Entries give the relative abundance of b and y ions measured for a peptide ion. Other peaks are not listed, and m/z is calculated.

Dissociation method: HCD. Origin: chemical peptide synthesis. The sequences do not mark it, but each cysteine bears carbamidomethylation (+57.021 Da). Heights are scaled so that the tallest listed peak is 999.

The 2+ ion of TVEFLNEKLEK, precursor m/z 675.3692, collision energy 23
147.113 157 y1
201.123 622 b2
276.155 102 y2
330.166 335 b3
389.239 88 y3
477.234 163 b4
510.790 134 y8^2+
517.334 112 y4
575.311 999 y9^2+
590.318 62 b5
602.316 9 b10^2+
624.845 142 y10^2+
646.377 63 y5
704.361 13 b6
760.420 338 y6
833.404 43 b7
873.504 332 y7
961.499 31 b8
1020.572 457 y8
1074.583 80 b9
1149.615 843 y9
1203.626 150 b10

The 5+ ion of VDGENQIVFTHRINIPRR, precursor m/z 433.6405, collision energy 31
175.119 126 y1
214.640 14 y3^2+
215.103 68 b2
271.182 6 y4^2+
272.124 52 b3
328.204 5 y5^2+
354.553 24 y8^3+
384.746 12 y6^2+
388.235 77 y9^3+
401.167 44 b4
428.273 48 y3
437.258 519 y10^3+
462.796 17 y7^2+
470.281 999 y11^3+
507.976 178 y12^3+
515.210 33 b5
531.326 47 y8^2+
550.662 6 y13^3+
581.849 129 y9^2+
588.676 9 y14^3+
643.268 41 b6
655.384 152 y10^2+
704.918 51 y11^2+
756.352 4 b7
761.460 9 y12^2+

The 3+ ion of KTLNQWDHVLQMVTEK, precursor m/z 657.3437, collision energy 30
147.113 460 y1
230.150 96 b2
276.155 189 y2
343.234 28 b3
377.203 425 y3
476.271 167 y4
512.254 999 b8^2+
542.795 276 y9^2+
561.788 386 b9^2+
585.336 26 b5
600.308 84 y10^2+
607.312 211 y5
618.330 220 b10^2+
682.359 463 b11^2+
693.348 87 y11^2+
735.371 317 y6
747.880 330 b12^2+
757.377 131 y12^2+
814.398 410 y13^2+
847.938 105 b14^2+
848.455 971 y7
870.941 622 y14^2+
886.442 367 b7
912.459 259 b15^2+
921.464 975 y15^2+
947.523 317 y8
1023.501 184 b8
1084.582 95 y9
1199.609 89 y10
1235.653 39 b10
1385.688 69 y11

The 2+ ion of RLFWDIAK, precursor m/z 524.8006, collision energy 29
147.113 372 y1
218.150 350 y2
270.192 7 b2
331.234 270 y3
359.687 22 b5^2+
417.261 36 b3
446.261 20 y4
603.340 36 b4
632.340 6 y5
718.367 999 b5
779.409 20 y6
831.451 358 b6
892.493 8 y7
902.488 350 b7

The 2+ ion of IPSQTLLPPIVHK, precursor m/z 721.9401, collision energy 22
147.113 27 y1
211.144 44 b2
284.172 158 y2
383.240 65 y3
426.235 93 b4
527.282 163 b5
616.872 41 y11^2+
640.366 275 b6
648.887 200 b12^2+
665.398 526 y12^2+
690.430 999 y6
753.451 539 b7
803.514 226 y7
916.598 103 y8
1017.646 164 y9
1060.640 71 b10
1145.704 32 y10
1159.708 136 b11
1232.736 140 y11

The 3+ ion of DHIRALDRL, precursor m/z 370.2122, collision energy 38
132.102 28 y1
253.093 386 b2
261.643 37 b4^2+
288.203 197 y2
294.179 268 y5^2+
353.703 50 b6^2+
366.177 35 b3
372.230 999 y6^2+
403.230 228 y3
411.217 9 b7^2+
428.772 228 y7^2+
497.301 6 y8^2+
516.314 81 y4
522.278 8 b4
587.351 188 y5
593.315 5 b5
706.399 22 b6
821.426 5 b7